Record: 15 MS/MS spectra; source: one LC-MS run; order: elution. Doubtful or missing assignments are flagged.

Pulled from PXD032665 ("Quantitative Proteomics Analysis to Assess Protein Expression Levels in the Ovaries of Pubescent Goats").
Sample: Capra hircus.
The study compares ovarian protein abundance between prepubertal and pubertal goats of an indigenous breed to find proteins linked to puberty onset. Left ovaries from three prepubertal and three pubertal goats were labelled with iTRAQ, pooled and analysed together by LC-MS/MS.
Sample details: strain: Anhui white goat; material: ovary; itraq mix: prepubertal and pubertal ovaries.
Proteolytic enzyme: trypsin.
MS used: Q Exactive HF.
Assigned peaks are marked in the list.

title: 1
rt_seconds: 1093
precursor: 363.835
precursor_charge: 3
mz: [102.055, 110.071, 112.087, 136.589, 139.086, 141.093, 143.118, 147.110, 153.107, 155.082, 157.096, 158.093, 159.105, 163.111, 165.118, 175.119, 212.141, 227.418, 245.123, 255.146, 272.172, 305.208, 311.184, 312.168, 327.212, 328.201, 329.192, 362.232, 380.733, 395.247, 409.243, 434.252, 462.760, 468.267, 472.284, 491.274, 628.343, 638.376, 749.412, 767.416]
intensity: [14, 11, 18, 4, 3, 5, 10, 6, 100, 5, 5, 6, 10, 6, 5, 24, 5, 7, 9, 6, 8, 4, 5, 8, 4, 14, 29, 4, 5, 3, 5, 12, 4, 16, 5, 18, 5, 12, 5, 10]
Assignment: unknown

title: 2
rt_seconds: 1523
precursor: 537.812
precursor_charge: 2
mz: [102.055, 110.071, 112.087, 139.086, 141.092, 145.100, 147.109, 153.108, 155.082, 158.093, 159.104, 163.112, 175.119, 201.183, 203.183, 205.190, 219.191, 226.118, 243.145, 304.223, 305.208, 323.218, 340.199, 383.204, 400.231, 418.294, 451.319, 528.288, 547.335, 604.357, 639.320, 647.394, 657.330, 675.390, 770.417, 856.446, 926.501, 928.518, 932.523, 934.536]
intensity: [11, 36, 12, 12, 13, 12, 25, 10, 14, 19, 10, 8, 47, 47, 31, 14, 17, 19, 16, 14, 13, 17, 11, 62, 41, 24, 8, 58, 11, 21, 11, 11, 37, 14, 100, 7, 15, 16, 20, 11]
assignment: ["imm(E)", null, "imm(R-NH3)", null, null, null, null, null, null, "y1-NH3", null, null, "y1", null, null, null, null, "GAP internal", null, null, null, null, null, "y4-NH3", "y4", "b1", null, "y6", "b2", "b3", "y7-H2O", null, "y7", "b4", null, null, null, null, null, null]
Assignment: [iTRAQ8plex]-LEGAPGAR
Confidence: 75%

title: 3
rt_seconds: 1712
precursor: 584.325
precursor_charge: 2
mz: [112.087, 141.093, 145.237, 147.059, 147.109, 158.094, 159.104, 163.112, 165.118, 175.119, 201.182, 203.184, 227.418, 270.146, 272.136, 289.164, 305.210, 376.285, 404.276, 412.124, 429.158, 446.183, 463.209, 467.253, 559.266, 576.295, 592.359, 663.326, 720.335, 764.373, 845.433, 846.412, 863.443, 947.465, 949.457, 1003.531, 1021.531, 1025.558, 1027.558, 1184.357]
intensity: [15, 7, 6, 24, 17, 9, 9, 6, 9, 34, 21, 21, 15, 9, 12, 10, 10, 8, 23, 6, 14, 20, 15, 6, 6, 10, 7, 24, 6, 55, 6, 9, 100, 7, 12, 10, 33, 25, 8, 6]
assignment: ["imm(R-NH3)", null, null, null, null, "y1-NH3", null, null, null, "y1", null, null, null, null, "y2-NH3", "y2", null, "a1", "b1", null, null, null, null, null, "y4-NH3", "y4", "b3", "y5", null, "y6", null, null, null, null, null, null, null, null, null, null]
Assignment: [iTRAQ8plex]-VTSWTNR
Confidence: 85%
Taxon: Capra hircus

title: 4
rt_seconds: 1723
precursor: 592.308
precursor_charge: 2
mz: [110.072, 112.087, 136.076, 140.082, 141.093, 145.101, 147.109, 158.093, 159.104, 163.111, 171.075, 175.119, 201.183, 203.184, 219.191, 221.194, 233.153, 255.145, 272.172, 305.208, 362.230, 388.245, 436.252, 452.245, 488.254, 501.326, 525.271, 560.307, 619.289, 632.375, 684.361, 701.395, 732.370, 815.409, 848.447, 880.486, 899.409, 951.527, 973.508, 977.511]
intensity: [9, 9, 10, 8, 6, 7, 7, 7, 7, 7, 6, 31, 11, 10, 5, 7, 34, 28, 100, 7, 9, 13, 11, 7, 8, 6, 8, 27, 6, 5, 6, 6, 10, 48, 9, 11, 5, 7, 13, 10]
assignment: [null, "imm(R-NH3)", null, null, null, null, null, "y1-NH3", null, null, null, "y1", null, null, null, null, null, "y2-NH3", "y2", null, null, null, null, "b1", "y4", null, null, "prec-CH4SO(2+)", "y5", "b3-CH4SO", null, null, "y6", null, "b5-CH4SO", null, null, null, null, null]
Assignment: [iTRAQ8plex]-M[Oxidation]LMSEPR
Confidence: 90%

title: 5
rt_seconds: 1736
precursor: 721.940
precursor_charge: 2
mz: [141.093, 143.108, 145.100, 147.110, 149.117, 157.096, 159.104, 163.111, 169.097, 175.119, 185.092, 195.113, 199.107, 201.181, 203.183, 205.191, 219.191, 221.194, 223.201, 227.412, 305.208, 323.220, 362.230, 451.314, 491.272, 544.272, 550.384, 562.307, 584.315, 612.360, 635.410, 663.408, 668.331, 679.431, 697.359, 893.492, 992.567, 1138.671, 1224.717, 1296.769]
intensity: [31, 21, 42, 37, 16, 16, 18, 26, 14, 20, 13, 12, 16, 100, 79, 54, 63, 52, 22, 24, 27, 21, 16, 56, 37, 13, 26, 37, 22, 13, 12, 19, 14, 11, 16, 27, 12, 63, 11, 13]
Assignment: no reliable match

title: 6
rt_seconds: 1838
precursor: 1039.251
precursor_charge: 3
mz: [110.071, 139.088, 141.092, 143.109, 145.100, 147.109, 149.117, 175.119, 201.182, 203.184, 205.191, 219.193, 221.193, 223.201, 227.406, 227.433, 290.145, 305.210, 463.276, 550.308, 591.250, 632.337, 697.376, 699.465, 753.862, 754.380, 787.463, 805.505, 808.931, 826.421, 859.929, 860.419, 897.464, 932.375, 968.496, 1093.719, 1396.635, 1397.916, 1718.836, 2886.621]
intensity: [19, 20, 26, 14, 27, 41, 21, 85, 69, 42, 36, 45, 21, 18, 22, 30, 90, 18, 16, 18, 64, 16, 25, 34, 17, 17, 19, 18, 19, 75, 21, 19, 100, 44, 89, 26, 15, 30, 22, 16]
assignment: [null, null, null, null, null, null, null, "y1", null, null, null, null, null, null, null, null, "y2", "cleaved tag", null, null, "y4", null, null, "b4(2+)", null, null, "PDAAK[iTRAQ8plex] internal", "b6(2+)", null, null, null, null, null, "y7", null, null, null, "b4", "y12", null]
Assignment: [iTRAQ8plex]-K[iTRAQ8plex]IK[iTRAQ8plex]DPDAAK[iTRAQ8plex]PEDWDDR
Confidence: 90%

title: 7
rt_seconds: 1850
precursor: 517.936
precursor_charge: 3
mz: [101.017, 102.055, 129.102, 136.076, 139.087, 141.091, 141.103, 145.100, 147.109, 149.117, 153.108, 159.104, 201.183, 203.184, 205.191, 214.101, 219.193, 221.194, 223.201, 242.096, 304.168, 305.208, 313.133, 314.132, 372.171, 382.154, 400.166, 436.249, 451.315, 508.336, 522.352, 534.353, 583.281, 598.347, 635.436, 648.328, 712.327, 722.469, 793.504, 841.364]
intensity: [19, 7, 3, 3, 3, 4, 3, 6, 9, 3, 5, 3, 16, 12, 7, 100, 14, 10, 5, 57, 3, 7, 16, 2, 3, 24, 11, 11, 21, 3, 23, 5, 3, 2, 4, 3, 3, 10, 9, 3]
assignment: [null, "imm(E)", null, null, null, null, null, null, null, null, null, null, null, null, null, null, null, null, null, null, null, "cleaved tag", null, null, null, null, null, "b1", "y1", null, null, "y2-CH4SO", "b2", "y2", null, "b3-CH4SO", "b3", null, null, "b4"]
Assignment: [iTRAQ8plex]-MM[Oxidation]EEIM[Oxidation]K[iTRAQ8plex]
Confidence: 85%

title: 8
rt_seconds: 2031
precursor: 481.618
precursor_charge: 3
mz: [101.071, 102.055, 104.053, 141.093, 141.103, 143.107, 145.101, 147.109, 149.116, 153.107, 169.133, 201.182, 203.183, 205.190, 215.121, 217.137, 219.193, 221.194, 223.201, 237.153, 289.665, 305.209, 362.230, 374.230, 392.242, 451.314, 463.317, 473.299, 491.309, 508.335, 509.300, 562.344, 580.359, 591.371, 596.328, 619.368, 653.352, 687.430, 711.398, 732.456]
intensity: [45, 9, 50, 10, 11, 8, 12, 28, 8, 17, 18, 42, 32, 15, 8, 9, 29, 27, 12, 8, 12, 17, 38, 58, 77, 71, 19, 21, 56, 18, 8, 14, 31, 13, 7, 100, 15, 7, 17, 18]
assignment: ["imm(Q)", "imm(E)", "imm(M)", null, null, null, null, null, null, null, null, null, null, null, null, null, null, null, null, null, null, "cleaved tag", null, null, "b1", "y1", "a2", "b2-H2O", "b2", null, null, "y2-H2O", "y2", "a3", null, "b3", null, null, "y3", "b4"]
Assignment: [iTRAQ8plex]-SVQLMEK[iTRAQ8plex]
Confidence: 99%

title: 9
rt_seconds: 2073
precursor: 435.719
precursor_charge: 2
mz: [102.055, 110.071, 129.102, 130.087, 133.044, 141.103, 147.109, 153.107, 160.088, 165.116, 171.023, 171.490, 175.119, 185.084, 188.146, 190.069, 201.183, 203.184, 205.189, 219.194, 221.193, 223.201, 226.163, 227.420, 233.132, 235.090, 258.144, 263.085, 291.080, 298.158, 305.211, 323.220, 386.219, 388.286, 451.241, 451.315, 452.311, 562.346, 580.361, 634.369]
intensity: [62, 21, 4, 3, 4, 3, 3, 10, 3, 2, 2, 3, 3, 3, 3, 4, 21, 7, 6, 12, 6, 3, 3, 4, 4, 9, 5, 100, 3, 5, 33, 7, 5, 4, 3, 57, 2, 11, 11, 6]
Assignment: no peptide assigned

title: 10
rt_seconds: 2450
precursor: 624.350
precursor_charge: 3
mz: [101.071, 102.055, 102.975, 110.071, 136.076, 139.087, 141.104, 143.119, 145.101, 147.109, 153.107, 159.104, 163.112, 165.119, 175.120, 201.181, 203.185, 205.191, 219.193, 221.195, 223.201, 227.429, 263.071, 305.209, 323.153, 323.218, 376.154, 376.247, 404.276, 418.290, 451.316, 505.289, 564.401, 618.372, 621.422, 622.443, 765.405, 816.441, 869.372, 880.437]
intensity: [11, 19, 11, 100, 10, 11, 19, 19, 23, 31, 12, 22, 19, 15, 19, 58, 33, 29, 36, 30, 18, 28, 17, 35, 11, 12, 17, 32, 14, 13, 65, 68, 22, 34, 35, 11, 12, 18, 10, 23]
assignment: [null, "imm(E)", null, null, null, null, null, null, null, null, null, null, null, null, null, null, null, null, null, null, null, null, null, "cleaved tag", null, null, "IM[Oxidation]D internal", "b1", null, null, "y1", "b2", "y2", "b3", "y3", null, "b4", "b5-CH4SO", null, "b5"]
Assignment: [iTRAQ8plex]-AEIM[Oxidation]DAEGLGLK[iTRAQ8plex]
Confidence: 95%
Taxon: Capra hircus

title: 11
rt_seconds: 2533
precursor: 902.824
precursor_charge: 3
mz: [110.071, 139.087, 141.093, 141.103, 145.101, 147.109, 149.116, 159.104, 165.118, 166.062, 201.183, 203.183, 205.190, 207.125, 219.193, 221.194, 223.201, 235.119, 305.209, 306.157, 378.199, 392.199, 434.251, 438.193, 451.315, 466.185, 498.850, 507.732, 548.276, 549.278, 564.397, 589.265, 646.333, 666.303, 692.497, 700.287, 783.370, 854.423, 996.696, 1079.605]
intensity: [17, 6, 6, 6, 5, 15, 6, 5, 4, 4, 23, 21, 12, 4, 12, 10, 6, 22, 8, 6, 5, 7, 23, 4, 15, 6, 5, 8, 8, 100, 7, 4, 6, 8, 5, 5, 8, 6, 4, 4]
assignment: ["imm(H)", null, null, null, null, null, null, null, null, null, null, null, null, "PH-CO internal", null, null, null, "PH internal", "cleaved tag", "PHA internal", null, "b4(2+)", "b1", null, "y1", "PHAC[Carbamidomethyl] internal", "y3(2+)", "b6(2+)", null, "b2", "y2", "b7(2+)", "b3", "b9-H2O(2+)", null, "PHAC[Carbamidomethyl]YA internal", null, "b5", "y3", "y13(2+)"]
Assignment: [iTRAQ8plex]-EDPHAC[Carbamidomethyl]YATVFDK[iTRAQ8plex]LK[iTRAQ8plex]
Confidence: 99%

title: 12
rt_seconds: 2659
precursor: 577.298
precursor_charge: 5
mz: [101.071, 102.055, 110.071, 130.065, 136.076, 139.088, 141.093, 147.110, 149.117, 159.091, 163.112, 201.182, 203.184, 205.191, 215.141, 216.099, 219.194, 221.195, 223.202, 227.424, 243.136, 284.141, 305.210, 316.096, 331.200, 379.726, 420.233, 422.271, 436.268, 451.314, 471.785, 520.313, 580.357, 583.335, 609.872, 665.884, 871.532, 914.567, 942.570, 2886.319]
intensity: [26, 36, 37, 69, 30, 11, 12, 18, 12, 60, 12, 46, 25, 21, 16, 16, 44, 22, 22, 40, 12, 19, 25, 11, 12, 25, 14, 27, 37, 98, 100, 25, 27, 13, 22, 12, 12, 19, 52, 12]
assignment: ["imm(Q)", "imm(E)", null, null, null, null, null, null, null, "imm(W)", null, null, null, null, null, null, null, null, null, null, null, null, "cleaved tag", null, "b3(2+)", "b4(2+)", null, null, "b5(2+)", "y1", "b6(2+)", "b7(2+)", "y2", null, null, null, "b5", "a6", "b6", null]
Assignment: [iTRAQ8plex]-RAEPLAPWSQVEGM[Oxidation]EDWEK[iTRAQ8plex]
Confidence: 90%

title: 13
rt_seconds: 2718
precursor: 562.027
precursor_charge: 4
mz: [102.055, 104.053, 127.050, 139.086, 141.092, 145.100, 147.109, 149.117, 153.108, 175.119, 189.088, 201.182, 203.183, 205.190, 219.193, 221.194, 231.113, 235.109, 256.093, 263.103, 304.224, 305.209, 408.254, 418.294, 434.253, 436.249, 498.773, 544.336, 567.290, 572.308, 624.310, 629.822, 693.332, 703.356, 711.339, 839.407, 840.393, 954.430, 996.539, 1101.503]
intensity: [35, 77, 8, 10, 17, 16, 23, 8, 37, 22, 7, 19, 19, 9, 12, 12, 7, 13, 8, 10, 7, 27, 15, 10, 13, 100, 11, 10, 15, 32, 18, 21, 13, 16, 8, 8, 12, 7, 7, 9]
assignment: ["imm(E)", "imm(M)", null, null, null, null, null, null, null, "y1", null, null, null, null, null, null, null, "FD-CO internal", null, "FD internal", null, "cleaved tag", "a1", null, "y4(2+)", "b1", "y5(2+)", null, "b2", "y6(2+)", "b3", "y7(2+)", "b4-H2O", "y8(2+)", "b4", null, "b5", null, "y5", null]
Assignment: [iTRAQ8plex]-MMGSEFDFEEMK[iTRAQ8plex]R
Confidence: 99%
Taxon: Capra hircus

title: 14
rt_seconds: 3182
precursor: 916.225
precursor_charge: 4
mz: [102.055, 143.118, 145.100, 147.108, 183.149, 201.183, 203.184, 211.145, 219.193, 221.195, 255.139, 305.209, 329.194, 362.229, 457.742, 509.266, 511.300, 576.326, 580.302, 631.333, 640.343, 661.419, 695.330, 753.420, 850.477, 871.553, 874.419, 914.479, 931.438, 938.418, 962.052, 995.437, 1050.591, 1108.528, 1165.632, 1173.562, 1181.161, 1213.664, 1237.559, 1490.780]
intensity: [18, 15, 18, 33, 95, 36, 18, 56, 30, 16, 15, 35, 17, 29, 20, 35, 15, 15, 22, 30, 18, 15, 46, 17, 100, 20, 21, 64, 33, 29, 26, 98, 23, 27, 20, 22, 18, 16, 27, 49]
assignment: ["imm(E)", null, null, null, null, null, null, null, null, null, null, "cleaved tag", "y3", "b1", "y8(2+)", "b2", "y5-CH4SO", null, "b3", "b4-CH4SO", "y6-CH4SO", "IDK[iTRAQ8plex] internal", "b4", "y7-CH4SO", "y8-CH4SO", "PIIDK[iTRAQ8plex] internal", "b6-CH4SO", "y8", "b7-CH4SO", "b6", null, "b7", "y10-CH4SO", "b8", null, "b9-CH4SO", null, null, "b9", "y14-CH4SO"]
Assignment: [iTRAQ8plex]-GM[Oxidation]ADQDGLEPIIDK[iTRAQ8plex]PLDDSLPLEM[Oxidation]VGPR
Confidence: 90%
Taxon: Capra hircus

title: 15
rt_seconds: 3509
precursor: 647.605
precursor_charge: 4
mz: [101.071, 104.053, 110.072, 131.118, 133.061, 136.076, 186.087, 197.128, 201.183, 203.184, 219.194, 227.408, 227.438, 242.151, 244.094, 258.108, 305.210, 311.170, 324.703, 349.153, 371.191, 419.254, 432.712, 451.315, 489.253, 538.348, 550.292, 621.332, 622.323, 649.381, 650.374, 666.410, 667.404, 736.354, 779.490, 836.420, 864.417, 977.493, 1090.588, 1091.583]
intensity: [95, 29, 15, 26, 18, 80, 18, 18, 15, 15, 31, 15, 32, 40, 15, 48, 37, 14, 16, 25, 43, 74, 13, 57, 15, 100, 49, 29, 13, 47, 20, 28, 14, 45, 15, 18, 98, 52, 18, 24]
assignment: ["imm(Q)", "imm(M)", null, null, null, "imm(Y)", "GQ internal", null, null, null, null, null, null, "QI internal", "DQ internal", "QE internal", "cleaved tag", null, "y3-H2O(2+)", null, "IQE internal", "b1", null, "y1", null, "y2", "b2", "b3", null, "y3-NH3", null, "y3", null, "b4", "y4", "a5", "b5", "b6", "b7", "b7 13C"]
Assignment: [iTRAQ8plex]-NMADQIIQEIYGQIQSK[iTRAQ8plex]
Confidence: 99%
Taxon: Capra hircus